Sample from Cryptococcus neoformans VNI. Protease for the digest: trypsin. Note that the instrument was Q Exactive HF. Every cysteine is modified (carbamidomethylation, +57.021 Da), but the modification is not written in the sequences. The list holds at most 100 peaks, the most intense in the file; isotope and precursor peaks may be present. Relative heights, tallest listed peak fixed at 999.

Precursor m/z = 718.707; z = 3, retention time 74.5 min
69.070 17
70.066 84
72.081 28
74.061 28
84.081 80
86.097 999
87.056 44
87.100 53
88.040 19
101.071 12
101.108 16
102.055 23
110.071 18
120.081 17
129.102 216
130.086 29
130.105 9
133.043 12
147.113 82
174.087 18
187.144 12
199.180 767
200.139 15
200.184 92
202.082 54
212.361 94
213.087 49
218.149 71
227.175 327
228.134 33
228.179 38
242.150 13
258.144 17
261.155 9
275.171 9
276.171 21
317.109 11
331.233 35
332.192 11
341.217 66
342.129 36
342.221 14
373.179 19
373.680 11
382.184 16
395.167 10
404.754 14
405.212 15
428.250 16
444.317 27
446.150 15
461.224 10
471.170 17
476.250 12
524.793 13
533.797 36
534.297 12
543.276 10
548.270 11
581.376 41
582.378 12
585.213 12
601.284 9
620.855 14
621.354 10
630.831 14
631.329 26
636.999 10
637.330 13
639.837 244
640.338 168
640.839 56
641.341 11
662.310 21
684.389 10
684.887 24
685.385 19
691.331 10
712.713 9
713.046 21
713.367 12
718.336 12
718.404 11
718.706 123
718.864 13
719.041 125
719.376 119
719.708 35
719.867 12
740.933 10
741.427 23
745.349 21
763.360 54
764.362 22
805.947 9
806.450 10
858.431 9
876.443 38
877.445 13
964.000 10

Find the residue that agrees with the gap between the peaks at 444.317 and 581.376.
Observed 137.059, residue mass 137.059, matched to histidine (H).

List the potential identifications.
* KFEAGETIPDEENIHLLAK - 99%

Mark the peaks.
m/z 70.066: immonium P
m/z 74.061: y1(2+)
m/z 84.081: immonium K-NH3
m/z 86.097: immonium L/I
m/z 87.056: immonium N
m/z 87.100: immonium L/I M+1
m/z 88.040: immonium D
m/z 101.108: a1
m/z 102.055: immonium E
m/z 110.071: immonium H
m/z 120.081: immonium F
m/z 129.102: y1-H2O
m/z 130.086: y1-NH3
m/z 130.105: y1-H2O M+1
m/z 147.113: y1
m/z 199.180: internal LL-CO
m/z 200.139: y2-H2O
m/z 200.184: internal LL-CO M+1
m/z 213.087: internal PD
m/z 218.149: y2
m/z 227.175: internal LL
m/z 228.134: internal NI
m/z 228.179: internal LL M+1
m/z 276.171: b2
m/z 331.233: y3
m/z 342.129: internal PDE
m/z 373.179: b7-H2O(2+)
m/z 373.680: b7-H2O(2+) M+1
m/z 382.184: b7(2+)
m/z 404.754: y7(2+)
m/z 405.212: b3
m/z 444.317: y4
m/z 471.170: internal PDEE
m/z 476.250: b4
m/z 524.793: y9-H2O(2+)
m/z 533.797: y9(2+)
m/z 534.297: y9(2+) M+1
m/z 581.376: y5
m/z 582.378: y5 M+1
m/z 585.213: internal PDEEN
m/z 630.831: y11-H2O(2+)
m/z 631.329: y11-NH3(2+)
m/z 639.837: y11(2+)
m/z 640.338: y11(2+) M+1
m/z 640.839: y11(2+) M+2
m/z 641.341: y11(2+) M+3
m/z 662.310: b6
m/z 718.706: precursor(3+)
m/z 719.041: precursor(3+) M+1
m/z 719.376: precursor(3+) M+2
m/z 719.708: precursor(3+) M+3
m/z 745.349: b7-H2O
m/z 763.360: b7
m/z 764.362: b7 M+1
m/z 858.431: b8-H2O
m/z 876.443: b8
m/z 877.445: b8 M+1

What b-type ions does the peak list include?
b2, b3, b4, b6, b7 and b8.

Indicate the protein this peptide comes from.
arginine--tRNA ligase (CNAG_03457, J9VQC3), residues 247 to 265.